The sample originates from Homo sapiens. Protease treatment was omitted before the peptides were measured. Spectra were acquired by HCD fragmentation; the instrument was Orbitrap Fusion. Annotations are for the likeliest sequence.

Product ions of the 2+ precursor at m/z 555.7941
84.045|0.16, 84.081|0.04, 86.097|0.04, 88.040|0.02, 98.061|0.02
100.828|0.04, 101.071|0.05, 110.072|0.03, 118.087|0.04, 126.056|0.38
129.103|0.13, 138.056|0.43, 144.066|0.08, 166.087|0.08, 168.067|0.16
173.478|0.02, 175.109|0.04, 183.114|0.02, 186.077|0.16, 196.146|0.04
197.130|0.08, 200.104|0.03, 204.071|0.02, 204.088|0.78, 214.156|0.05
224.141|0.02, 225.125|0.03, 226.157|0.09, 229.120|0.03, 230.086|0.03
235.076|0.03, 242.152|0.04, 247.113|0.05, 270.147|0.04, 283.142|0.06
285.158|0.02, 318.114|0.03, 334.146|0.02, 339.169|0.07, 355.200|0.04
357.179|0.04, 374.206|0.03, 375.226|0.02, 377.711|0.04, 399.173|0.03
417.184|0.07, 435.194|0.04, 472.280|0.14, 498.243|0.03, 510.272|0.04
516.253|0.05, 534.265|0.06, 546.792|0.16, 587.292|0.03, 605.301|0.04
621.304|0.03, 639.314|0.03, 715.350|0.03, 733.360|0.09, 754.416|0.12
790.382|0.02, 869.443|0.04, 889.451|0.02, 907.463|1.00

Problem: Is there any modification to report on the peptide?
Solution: No, nothing to report.

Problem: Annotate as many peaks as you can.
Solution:
118.087	y1
375.226	y3
472.280	y4
754.416	y7
377.711	y7++
869.443	y8
242.152	b2
357.179	b3
639.314	b6
229.120	y2-H2O
224.141	b2-H2O
225.125	b2-NH3
339.169	b3-H2O
621.304	b6-H2O
101.071	a1
214.156	a2
546.792	parent-H2O++
84.045	imm. E-H2O
84.081	imm. K-NH3
86.097	imm. L/I
88.040	imm. D

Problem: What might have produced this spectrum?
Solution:
#1 QLDPGQPKEV: 99%

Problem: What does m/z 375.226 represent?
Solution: m/z 375.226 is due to y3, that is, the last 3 residues (KEV), charge 1+.

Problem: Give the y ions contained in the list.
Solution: y1, y3, y4, y7 and y8.